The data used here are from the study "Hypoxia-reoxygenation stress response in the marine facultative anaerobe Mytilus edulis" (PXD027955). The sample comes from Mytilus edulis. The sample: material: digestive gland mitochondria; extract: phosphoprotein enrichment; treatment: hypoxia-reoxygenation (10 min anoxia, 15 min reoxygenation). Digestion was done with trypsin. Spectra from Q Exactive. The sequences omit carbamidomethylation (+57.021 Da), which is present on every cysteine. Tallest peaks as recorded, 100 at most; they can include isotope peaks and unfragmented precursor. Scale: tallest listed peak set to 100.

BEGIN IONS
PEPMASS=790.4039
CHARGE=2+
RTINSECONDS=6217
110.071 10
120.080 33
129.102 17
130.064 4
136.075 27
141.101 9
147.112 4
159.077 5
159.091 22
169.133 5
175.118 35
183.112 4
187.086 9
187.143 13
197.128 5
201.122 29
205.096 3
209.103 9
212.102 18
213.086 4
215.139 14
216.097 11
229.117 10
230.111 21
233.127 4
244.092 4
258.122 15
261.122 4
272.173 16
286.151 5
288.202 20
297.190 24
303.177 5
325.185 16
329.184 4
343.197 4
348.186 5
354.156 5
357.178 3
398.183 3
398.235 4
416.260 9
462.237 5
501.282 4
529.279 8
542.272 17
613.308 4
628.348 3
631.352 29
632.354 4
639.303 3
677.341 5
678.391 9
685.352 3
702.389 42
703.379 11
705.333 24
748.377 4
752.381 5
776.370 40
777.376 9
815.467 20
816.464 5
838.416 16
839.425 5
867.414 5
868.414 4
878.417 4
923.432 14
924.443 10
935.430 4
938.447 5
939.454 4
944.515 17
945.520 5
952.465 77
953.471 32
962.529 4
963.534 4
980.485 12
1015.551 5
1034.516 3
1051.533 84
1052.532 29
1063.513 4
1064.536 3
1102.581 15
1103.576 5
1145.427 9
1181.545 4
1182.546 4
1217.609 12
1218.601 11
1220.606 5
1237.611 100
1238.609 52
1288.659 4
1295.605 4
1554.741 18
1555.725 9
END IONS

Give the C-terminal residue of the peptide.
R, that is, arginine.

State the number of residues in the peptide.
13 residues in total.

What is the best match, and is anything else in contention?
AGTIWVNCYNILR, 0.99

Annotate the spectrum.
  136.08 imm. Y
  159.08 GT internal
  159.09 imm. W
  175.12 y1+
  187.14 TI-CO internal
  197.13 TI-H2O internal
  212.10 b3-H2O+
  215.14 TI internal
  230.11 b3+
  288.20 y2+
  325.19 b4-H2O+
  343.20 b4+
  501.28 a5+
  529.28 b5+
  628.35 b6+
  678.39 y5+
  838.42 y6+
  839.43 y6+ 13C
  935.43 y7-NH3+
  952.47 y7+
  953.47 y7+ 13C
  1034.52 y8-NH3+
  1051.53 y8+
  1052.53 y8+ 13C
  1237.61 y9+
  1238.61 y9+ 13C

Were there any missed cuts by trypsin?
There are none.

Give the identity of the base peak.
Peak m/z 1237.611 -> y9+: the last 9 residues (WVNCYNILR), charge 1+.

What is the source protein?
Omega-crystallin (MEDL_55966, A0A8S3UK90), residues 451 to 463.